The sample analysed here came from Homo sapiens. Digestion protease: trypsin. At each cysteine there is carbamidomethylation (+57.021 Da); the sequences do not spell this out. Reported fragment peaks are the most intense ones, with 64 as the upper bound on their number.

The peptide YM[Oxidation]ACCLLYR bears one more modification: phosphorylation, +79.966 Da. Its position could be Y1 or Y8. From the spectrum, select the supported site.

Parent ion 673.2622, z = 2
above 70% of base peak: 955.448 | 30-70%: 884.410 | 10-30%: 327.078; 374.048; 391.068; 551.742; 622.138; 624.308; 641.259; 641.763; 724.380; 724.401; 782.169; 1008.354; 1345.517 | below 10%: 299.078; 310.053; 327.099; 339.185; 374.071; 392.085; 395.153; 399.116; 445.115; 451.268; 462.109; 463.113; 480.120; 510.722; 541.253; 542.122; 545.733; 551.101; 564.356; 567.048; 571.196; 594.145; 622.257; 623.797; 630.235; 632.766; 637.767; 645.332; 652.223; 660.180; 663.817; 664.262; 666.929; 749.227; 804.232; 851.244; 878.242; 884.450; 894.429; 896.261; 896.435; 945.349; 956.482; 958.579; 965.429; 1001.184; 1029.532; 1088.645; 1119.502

The site is Y1, and the peptide is written Y[Phospho]M[Oxidation]ACCLLYR. Y1 fits y(5) at 724.380, y(6) at 884.410 and y(7) at 955.448; the alternative, Y8, fails to.

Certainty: very high, 99%
Peak identities: 451.268 is y(3); 564.356 is y(4); 724.380 is y(5); 884.410 is y(6); 955.448 is y(7); 551.742 is y(8)(2+); 391.068 is b(2); 462.109 is b(3); 622.138 is b(4); 782.169 is b(5); 594.145 is a(4); 641.259 is precursor-CH4SO(2+); 664.262 is precursor-H2O(2+); 1345.517 is precursor; 641.763 is precursor-CH4SO(2+) iso1